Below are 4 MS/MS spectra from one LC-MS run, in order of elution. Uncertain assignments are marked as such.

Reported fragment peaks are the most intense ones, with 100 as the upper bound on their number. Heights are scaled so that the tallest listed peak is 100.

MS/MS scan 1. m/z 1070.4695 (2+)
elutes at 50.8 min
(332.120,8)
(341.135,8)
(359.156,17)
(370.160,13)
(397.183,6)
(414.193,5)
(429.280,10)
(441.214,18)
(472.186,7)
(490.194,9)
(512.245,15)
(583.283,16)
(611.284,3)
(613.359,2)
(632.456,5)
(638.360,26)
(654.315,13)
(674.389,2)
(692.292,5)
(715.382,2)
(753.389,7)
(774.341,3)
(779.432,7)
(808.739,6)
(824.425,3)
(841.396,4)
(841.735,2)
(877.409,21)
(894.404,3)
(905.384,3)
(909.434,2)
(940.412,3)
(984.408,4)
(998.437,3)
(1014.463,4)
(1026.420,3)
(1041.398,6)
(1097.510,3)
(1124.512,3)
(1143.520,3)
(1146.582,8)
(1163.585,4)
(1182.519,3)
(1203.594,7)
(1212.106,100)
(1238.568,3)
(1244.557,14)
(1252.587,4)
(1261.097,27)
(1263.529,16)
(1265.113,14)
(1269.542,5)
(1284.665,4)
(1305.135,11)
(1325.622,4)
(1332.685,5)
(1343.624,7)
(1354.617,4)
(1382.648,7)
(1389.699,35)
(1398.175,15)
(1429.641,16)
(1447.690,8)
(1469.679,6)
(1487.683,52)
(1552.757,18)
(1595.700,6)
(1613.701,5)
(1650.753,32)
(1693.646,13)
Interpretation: SAAEMYGSVTEHPS(+79.97)PSPLLS (very likely) / SAAEMYGSVTEHPSPS(+79.97)PLLS (long shot)
Theoretical neutral mass: 2138.9232 Da; Bonds covered: 9 of 19; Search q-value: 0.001; Specificity: one end was not made by the enzyme
Identified fragments, assuming the first: 359.156 [b4] | 472.186 [b5-H2O] | 490.194 [b5] | 613.359 [y6] | 779.432 [y8-H3PO4] | 877.409 [y8] | 1014.463 [y9] | 1143.520 [y10] | 1146.582 [y11-H3PO4] | 1244.557 [y11] | 1263.529 [b12] | 1325.622 [y12-H2O] | 1332.685 [y13-H3PO4] | 1343.624 [y12] | 1389.699 [y14-H3PO4] | 1469.679 [y14-H2O] | 1487.683 [y14] | 1552.757 [y15-H3PO4] | 1613.701 [b16-H3PO4] | 1650.753 [y15] | 1693.646 [b16-H2O]

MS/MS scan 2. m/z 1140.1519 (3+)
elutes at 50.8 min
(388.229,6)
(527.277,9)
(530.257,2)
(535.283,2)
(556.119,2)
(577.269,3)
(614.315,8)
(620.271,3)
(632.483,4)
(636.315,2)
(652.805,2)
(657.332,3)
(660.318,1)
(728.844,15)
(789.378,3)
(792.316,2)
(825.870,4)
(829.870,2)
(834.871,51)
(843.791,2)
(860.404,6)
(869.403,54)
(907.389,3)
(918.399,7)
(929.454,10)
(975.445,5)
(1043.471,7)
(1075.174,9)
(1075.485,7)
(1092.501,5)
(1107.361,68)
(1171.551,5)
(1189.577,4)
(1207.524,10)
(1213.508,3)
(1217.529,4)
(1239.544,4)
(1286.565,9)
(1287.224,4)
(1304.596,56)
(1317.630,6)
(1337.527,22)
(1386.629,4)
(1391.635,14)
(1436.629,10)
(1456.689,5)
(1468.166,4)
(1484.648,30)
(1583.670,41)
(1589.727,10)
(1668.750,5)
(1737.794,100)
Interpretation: KALSEEMADTLEEGSAS(+79.97)PTSPDYSLDSPGPEK (very likely)
Theoretical neutral mass: 3417.4695 Da; Bonds covered: 12 of 31; Specificity: one end was not made by the enzyme
Identified fragments: 527.277 [y5] | 614.315 [y6] | 652.805 [y12(2+)] | 789.378 [b7] | 829.870 [y16-H3PO4(2+)] | 860.404 [b8] | 929.454 [y9] | 975.445 [b9] | 1075.485 [y10-NH3] | 1092.501 [y10] | 1171.551 [b11-H2O] | 1189.577 [b11] | 1207.524 [y11] | 1213.508 [y23-H2O(2+)] | 1286.565 [y12-H2O] | 1304.596 [y12] | 1391.635 [y13] | 1589.727 [y15]

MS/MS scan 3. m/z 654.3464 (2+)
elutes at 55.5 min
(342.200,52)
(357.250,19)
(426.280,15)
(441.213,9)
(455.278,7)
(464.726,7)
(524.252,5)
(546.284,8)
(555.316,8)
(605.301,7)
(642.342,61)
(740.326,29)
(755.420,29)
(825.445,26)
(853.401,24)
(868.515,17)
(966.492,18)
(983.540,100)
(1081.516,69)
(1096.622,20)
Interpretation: ILDLISES(+79.97)PIK (near certain)
Theoretical neutral mass: 1306.6785 Da; Bonds covered: 6 of 10; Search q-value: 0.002; Specificity: one end was not made by the enzyme
Identified fragments: 342.200 [b3] | 357.250 [y3] | 455.278 [b4] | 524.252 [y4] | 555.316 [y5-H3PO4] | 642.342 [y6-H3PO4] | 740.326 [y6] | 755.420 [y7-H3PO4] | 853.401 [y7] | 868.515 [y8-H3PO4] | 966.492 [y8] | 983.540 [y9-H3PO4] | 1081.516 [y9] | 1096.622 [y10-H3PO4]

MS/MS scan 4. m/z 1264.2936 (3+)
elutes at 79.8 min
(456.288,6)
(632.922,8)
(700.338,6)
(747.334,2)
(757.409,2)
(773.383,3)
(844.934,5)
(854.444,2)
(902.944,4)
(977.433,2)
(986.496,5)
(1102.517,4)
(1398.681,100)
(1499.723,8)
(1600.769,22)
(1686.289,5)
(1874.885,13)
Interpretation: RPSS(+79.97)VGELASLGQELQAITTATTPSLDSEGQEPALR via the M+1 peak (long shot) / RPS(+79.97)SVGELASLGQELQAITTATTPSLDSEGQEPALR via the M+1 peak (long shot) / RPSSVGELASLGQELQAIT(+79.97)TATTPSLDSEGQEPALR via the M+1 peak (long shot)
Identified fragments, assuming the first: 456.288 [y4] | 977.433 [b9] | 986.496 [y9] | 1398.681 [y13] | 1499.723 [y14] | 1600.769 [y15]

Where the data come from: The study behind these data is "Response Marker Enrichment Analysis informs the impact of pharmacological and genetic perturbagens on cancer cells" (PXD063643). Sampled organism(s): Homo sapiens. Cells lysed in urea buffer, digested with trypsin beads, desalted on C18 plus carbon tips, phosphopeptides enriched with TiO2; label-free LC-MS/MS on a Q Exactive. The protein sample was treated with trypsin for digestion. Instrument of acquisition: Q Exactive.